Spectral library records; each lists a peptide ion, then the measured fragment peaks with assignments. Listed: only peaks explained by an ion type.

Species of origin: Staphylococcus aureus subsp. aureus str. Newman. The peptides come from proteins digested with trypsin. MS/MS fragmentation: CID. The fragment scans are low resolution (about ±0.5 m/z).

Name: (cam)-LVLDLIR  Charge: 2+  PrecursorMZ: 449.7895
* (143.10 8) (a1)
* (242.21 39) (a2)
* (270.15 19) (b2)
* (288.19 1) (y2)
* (401.34 3) (y3)
* (498.30 2) (b4)
* (516.39 11) (y4)
* (629.46 100) (y5)
* (728.54 6) (y6)
Probability: 85%